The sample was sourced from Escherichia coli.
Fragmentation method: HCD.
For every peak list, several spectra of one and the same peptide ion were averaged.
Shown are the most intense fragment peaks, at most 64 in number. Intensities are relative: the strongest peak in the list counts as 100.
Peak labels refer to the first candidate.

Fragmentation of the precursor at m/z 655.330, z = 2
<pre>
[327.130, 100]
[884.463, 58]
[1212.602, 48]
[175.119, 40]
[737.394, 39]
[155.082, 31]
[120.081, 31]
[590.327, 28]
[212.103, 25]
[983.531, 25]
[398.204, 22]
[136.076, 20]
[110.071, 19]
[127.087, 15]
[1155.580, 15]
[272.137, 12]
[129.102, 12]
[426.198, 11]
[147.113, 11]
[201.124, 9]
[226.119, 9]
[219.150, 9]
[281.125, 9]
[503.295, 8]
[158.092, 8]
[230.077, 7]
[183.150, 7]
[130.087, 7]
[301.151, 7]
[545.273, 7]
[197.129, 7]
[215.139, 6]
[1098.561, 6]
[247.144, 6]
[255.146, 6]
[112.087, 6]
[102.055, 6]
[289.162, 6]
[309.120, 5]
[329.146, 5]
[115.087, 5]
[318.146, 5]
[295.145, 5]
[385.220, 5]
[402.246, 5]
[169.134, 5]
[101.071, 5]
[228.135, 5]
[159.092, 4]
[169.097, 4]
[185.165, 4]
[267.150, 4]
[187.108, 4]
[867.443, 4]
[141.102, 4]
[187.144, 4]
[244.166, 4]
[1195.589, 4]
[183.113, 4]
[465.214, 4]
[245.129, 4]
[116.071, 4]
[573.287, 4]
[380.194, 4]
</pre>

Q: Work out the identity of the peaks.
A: 327.130 = b4, 884.463 = y7, 1212.602 = y11, 175.119 = y1, 737.394 = y6, 155.082 = b2, 120.081 = immonium F, 590.327 = y5, 212.103 = b3, 983.531 = y8, 398.204 = a5, 127.087 = a2, 1155.580 = y10, 272.137 = y2-NH3, 426.198 = b5, 219.150 = internal VF-CO, 503.295 = y4, 158.092 = y1-NH3, 230.077 = internal GGD, 197.129 = internal TL-H2O, 215.139 = internal TL, 1098.561 = y9, 247.144 = internal VF, 112.087 = immonium R-NH3, 289.162 = y2, 309.120 = b4-H2O, 329.146 = internal GGDV, 295.145 = internal FF, 385.220 = y3-NH3, 402.246 = y3, 228.135 = internal LN, 267.150 = internal FF-CO, 867.443 = y7-NH3, 187.144 = internal TL-CO

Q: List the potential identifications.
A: PGGDVFFSTLNR
Confidence: 99%

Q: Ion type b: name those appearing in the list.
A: b2, b3, b4 and b5.